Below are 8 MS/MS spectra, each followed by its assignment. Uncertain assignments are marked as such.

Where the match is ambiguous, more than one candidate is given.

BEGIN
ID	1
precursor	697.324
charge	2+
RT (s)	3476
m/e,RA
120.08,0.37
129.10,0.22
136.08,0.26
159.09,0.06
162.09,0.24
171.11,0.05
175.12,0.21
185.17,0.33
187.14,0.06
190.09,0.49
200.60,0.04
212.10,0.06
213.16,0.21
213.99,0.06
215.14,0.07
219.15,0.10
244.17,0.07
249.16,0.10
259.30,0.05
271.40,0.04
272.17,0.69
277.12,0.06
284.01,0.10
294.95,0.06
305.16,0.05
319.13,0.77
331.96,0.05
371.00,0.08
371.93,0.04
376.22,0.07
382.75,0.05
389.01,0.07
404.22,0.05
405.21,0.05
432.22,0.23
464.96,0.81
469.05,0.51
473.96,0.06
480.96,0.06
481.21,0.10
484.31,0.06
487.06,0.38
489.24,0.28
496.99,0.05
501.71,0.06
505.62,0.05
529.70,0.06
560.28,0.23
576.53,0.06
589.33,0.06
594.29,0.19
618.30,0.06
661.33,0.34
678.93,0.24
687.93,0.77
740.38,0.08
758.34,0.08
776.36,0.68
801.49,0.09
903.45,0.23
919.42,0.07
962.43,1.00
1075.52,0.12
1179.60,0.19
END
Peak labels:
y1 175.12
y4 489.24
y5 560.28
y6 661.33
y7 776.36
y9 1075.52
b1 190.09
b2 319.13
b3 432.22
b4 618.30
b8 962.43
y7-H2O 758.34
a1 162.09
a3 404.22
immonium F 120.08
immonium W 159.09
Peptide: [Acetyl]-FEIWDTAGQER [99%]

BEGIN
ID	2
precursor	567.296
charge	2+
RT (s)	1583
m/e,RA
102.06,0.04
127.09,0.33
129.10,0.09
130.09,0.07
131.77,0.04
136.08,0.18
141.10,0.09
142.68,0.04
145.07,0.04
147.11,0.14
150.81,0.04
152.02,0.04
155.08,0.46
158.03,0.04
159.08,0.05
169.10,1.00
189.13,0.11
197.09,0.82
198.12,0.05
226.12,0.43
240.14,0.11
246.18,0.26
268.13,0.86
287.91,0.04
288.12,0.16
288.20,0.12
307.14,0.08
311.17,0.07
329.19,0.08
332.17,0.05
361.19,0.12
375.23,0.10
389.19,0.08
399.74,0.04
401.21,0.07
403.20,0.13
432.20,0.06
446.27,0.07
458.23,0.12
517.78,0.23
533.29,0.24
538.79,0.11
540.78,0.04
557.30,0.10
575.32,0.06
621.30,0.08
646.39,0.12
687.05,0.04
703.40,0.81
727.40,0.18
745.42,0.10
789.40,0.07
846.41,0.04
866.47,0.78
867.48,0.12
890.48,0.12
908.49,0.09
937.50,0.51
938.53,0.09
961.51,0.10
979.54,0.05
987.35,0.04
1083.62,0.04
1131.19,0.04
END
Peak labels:
y1 147.11
y2 246.18
y3 375.23
y4 446.27
y5 533.29
y7 703.40
y8 866.47
y9 937.50
y10++ 517.78
b2 197.09
b3 268.13
y1-H2O 129.10
y1-NH3 130.09
a2 169.10
a3 240.14
internal-SA 159.08
internal-SAE 288.12
immonium E 102.06
immonium Y 136.08
Peptide: [Acetyl]-GPAYGLSAEVK [99%]

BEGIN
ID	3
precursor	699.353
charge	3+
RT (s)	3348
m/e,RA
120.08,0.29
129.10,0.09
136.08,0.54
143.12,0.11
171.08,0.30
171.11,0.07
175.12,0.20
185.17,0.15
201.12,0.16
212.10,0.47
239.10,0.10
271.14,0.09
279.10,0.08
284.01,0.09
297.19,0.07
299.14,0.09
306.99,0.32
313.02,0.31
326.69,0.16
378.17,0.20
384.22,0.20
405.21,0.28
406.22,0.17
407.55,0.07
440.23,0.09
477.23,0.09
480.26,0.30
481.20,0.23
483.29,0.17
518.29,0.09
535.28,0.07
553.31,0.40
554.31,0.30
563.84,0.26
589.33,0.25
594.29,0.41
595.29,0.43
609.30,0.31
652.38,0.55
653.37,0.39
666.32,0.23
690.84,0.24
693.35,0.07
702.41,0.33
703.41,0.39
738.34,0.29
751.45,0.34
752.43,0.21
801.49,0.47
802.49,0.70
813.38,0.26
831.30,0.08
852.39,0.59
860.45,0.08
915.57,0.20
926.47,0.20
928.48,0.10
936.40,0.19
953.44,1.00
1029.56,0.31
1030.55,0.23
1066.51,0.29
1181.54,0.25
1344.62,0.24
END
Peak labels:
y1 175.12
y4 480.26
y5 609.30
y6 738.34
y7 852.39
y8 953.44
y9 1066.51
y10 1181.54
y11 1344.62
b2 171.08
b3 299.14
b7 653.37
b8 752.43
y8-NH3 936.40
a3 271.14
precursor-H2O+++ 693.35
internal-VYD 378.17
internal-QAAI 384.22
internal-VVYD 477.23
immonium F 120.08
immonium Y 136.08
Peptide: [Acetyl]-GAQAAIVVYDITNEESFAR [99%]

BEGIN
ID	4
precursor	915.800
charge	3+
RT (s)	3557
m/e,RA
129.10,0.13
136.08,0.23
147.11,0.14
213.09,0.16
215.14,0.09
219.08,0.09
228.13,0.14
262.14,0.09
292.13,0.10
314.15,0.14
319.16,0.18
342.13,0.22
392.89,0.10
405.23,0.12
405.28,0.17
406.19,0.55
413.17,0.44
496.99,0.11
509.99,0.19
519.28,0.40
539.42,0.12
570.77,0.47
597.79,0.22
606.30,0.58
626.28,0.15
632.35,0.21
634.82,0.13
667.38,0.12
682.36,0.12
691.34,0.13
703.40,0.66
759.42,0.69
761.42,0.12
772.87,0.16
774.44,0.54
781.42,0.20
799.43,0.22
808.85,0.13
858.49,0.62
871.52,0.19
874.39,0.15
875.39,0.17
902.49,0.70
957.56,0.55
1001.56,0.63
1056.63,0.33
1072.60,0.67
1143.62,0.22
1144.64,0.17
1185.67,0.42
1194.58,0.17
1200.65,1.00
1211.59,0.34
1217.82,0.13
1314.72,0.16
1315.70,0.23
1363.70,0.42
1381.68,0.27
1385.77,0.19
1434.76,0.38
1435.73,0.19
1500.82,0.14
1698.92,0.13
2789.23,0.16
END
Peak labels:
y1 147.11
y2 262.14
y3 319.16
y4 406.19
y5 519.28
y6 632.35
y7 703.40
y8 774.44
y9 902.49
y10 1001.56
y11 1072.60
y12 1143.62
y13 1200.65
y14 1363.70
y14++ 682.36
y15 1434.76
b7 799.43
b10++ 570.77
b11 1211.59
b11++ 606.30
b13 1381.68
b13++ 691.34
b14++ 772.87
y1-H2O 129.10
b6-H2O 667.38
b7-H2O 781.42
b11-NH3 1194.58
b11-NH3++ 597.79
a2 215.14
internal-PD 213.09
internal-LN 228.13
internal-AYG 292.13
internal-PDE 342.13
internal-PDEA 413.17
immonium Y 136.08
Peptide: ELNKSINPDEAVAYGAAVQAAILSGDK isolated at M+1 [90%]

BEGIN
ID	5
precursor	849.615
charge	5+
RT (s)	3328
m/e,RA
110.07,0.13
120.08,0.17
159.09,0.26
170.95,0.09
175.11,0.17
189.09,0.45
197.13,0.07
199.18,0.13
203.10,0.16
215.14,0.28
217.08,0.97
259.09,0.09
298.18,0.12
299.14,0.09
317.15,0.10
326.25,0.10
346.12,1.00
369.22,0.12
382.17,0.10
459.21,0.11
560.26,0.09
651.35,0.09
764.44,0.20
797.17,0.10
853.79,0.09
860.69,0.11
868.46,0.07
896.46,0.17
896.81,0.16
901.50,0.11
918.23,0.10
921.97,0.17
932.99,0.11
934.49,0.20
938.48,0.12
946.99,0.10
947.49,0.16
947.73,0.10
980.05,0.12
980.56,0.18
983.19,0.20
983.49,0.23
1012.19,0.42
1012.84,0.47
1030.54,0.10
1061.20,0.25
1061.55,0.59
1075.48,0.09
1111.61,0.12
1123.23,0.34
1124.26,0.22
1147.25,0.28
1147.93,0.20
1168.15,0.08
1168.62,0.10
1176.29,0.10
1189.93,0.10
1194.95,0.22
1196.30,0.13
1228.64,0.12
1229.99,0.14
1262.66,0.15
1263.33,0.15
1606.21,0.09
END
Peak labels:
y5 651.35
y6 764.44
y7 901.50
y8 1030.54
y15++ 932.99
y21+++ 853.79
y23+++ 934.49
y24+++ 983.49
y26+++ 1061.55
y28+++ 1147.25
b2 217.08
b3 346.12
b4 459.21
b5 560.26
a2 189.09
internal-TT 203.10
internal-IT 215.14
internal-EE 259.09
internal-TGSA 317.15
immonium H 110.07
immonium F 120.08
immonium W 159.09
Peptide: SEEITTGSAWFSFLESHNKLDKDN[Deamidated]LSYIEHIFEISR [60%] or SEEITTGSAWFSFLESHN[Deamidated]KLDKDNLSYIEHIFEISR [20%] or SEEITTGSAWFSFLESHNKLDKDNLSYIEHIFEISR isolated at M+1 [10%]

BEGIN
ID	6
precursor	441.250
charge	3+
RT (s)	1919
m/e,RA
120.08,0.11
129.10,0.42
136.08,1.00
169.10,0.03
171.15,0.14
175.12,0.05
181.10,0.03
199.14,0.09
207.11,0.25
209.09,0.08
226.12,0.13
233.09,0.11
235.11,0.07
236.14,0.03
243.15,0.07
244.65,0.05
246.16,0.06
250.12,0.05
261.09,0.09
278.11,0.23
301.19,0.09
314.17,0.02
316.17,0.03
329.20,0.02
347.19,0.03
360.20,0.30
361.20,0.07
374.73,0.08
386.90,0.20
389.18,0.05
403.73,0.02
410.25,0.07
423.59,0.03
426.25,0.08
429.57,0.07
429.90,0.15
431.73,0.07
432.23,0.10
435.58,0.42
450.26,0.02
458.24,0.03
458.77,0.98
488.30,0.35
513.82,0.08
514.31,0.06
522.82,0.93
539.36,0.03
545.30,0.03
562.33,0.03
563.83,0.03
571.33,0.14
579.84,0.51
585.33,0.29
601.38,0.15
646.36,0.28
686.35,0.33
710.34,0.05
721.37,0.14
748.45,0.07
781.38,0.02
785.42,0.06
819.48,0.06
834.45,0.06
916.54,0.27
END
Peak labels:
y1 175.12
y2 246.16
y3 360.20
y4 488.30
y4++ 244.65
y5 601.38
y5++ 301.19
y6 748.45
y6++ 374.73
y7 819.48
y7++ 410.25
y8 916.54
y8++ 458.77
y9++ 522.82
y10++ 579.84
y10+++ 386.90
b2 278.11
b6 721.37
b7 834.45
y4-NH3++ 236.14
y8-NH3++ 450.26
y9-NH3++ 514.31
y10-NH3++ 571.33
b2-NH3 261.09
b3-NH3 389.18
a2 250.12
precursor-NH3+++ 435.58
internal-PA 169.10
internal-NK 243.15
internal-PAF 316.17
immonium F 120.08
immonium Y 136.08
Peptide: YNKPAFLKNAR [99%]

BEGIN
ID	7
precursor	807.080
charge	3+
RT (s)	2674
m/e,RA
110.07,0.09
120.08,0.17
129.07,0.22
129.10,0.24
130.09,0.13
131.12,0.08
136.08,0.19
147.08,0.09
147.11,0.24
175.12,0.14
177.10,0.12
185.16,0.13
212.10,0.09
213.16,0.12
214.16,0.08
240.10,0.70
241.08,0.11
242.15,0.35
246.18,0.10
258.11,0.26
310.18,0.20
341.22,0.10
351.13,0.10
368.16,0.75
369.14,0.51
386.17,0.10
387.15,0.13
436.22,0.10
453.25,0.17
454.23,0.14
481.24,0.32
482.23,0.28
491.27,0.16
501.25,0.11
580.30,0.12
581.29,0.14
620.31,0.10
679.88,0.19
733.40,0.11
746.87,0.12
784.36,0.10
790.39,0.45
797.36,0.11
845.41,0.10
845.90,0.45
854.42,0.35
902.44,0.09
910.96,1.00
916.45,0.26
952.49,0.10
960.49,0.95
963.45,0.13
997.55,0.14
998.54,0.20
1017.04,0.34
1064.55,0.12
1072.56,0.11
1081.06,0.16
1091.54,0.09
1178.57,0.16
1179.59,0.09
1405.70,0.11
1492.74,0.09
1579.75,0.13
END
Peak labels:
y1 147.11
y2 246.18
y4 491.27
y5 620.31
y6 733.40
y8 963.45
y8++ 482.23
y9 1091.54
y10 1178.57
y13 1405.70
y14 1492.74
y14++ 746.87
y15 1579.75
y15++ 790.39
y16++ 854.42
y17++ 910.96
y18++ 960.49
y19++ 1017.04
y20++ 1081.06
b2 258.11
b3 386.17
y1-H2O 129.10
y1-NH3 130.09
y16-H2O++ 845.41
y16-NH3++ 845.90
y17-NH3++ 902.44
y20-NH3++ 1072.56
b2-H2O 240.10
b2-NH3 241.08
b3-H2O 368.16
b3-NH3 369.14
b4-H2O 481.24
b5-H2O 580.30
b5-NH3 581.29
internal-IV-CO 185.16
internal-IV 213.16
internal-QI-CO 214.16
internal-QI 242.15
internal-QIV 341.22
Peptide: EQQIVIQSSGGLSKDDIENMVK isolated at M+1 [90%]

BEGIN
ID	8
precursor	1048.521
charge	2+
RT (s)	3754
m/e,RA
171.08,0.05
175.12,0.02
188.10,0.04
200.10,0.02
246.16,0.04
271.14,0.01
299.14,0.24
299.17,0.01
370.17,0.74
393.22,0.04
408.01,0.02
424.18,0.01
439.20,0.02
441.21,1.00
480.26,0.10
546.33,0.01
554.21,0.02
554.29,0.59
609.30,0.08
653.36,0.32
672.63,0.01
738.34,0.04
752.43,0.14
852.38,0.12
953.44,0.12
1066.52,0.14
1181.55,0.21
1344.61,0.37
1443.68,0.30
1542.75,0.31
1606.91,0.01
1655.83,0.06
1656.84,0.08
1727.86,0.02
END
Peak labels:
y1 175.12
y2 246.16
y3 393.22
y4 480.26
y5 609.30
y6 738.34
y7 852.38
y8 953.44
y9 1066.52
y10 1181.55
y11 1344.61
y12 1443.68
y13 1542.75
y14 1655.83
b2 171.08
b3 299.14
b4 370.17
b5 441.21
b6 554.29
b7 653.36
b8 752.43
b5-NH3 424.18
a3 271.14
internal-AQ 200.10
Peptide: [Acetyl]-GAQAAIVVYDITNEESFAR [99%]

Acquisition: Biological source: Homo sapiens. Protein digestion was performed with trypsin. Precursor fragmentation: HCD.